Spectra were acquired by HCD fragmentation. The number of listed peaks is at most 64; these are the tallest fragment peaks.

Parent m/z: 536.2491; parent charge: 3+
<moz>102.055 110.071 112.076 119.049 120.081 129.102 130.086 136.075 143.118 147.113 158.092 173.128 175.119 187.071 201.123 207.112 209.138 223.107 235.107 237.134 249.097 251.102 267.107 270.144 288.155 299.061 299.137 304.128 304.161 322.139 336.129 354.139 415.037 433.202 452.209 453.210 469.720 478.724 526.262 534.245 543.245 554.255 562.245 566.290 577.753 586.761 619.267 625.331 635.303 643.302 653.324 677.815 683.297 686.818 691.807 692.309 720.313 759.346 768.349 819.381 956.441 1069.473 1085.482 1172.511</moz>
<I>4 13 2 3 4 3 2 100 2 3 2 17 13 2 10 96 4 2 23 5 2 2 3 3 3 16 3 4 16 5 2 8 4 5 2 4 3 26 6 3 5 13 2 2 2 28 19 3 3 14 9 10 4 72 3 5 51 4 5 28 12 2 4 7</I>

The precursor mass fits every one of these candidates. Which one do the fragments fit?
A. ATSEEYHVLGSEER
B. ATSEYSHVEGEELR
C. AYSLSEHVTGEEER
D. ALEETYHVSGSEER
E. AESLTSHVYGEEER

Pick C, AYSLSEHVTGEEER. b and y ions matched in the spectrum: 4 for A, 2 for B, 18 for C, 4 for D and 6 for E.

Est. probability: 0.99
Assigned peaks:
imm(E) 102.055
imm(H) 110.071
imm(Y) 136.075
y_1-NH3 158.092
internal-SL-CO 173.128
y_1 175.119
internal-GE 187.071
internal-SL 201.123
a_2 207.112
internal-HV-CO 209.138
internal-YS-CO 223.107
b_2 235.107
internal-HV 237.134
internal-EH-H2O 249.097
internal-YS 251.102
internal-EH 267.107
internal-SLS-H2O 270.144
internal-SLS 288.155
b_3-H2O 304.128
y_2 304.161
b_3 322.139
internal-SEH-H2O 336.129
internal-SEH 354.139
y_3 433.202
internal-SEHV 453.210
y_8-H2O^2 469.720
y_8^2 478.724
y_9-H2O^2 534.245
y_9^2 543.245
y_4 562.245
y_10-H2O^2 577.753
y_10^2 586.761
y_5 619.267
y_11^2 643.302
y_12-H2O^2 677.815
y_12^2 686.818
y_6 720.313
y_13-H2O^2 759.346
y_13^2 768.349
y_7 819.381
y_8 956.441
y_9 1085.482
y_10 1172.511